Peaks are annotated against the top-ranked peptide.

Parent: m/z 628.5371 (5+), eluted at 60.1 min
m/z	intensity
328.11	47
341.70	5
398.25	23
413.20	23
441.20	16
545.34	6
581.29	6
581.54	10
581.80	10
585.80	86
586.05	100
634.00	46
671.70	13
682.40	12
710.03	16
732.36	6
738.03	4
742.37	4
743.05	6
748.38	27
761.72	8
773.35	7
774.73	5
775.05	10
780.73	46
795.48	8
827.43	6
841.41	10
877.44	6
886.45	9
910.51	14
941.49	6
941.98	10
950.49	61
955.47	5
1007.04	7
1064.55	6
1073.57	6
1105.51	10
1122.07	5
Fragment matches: -
Proposed sequence: no peptide assigned

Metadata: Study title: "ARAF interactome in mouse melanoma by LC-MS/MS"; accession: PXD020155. The material is from Mus musculus. The sample: strain: NRAS-mutated mouse melanoma cells; material: cultured melanoma cells; medium: HAM F-12 with 10% fetal bovine serum; extract: anti-ARAF immunoprecipitation, on-bead tryptic digest. Cleavage enzyme: trypsin. Fragmentation was carried out by HCD, with Q Exactive HF-X as the instrument.